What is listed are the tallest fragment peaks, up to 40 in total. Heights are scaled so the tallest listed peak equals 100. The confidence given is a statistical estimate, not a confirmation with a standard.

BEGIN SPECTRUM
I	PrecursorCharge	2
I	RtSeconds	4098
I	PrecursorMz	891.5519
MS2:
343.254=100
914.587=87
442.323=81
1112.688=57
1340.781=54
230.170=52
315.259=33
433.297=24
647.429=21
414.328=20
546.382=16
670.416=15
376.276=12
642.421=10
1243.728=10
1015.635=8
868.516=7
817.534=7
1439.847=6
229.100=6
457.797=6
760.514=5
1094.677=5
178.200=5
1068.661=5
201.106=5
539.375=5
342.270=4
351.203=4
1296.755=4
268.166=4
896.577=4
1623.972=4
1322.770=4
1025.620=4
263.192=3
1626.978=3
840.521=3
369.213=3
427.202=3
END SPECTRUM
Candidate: [TMT6plex]-LVPMPTPGLTLGK[TMT6plex] (high)
Mods: a TMT 6/10/11-plex tag on the N-terminus and a TMT 6/10/11-plex tag on K13; Elemental formula: C77[13C]8H146N16[15N]2O20S; Monoisotopic mass: 1781.0891 Da; Intensity explained: 95%; Protein match: Short-chain specific acyl-CoA dehydrogenase, mitochondrial (Acads, Q07417); Location: 214-226; Protein's organism: Mus musculus; Measured neutral mass: 1781.089 Da; Stretches of unproven order: none
Peaks accounted for:
| m/z | ion |
|---|---|
| 201.106 | int. PM-CO |
| 229.100 | int. PM |
| 230.170 | whole tag |
| 268.166 | int. PGL |
| 315.259 | a1 |
| 343.254 | b1 |
| 369.213 | int. TPGL |
| 376.276 | y1 |
| 414.328 | a2 |
| 427.202 | int. PMPT |
| 433.297 | y2 |
| 442.323 | b2 |
| 457.797 | y7++ |
| 539.375 | b3 |
| 546.382 | y3 |
| 642.421 | a4 |
| 647.429 | y4 |
| 670.416 | b4 |
| 760.514 | y5 |
| 817.534 | y6 |
| 840.521 | a6 |
| 868.516 | b6 |
| 896.577 | y7-H2O |
| 914.587 | y7 |
| 1015.635 | y8 |
| 1094.677 | y9-H2O |
| 1112.688 | y9 |
| 1243.728 | y10 |
| 1322.770 | y11-H2O |
| 1340.781 | y11 |
| 1439.847 | y12 |

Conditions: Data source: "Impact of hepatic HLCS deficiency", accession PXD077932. This one is from Mus musculus. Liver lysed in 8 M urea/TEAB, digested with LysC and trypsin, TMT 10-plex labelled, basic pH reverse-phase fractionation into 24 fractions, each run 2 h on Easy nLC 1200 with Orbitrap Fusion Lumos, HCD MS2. Sample details: run type: fraction series; material: liver; genotype: Hlcs floxed; time: 24 h fasted; tmt mix: eGFP-injected control and iCre-injected Hlcs liver knockout; fraction: 24. Digestion enzyme: trypsin. Setup: Orbitrap Fusion Lumos, HCD.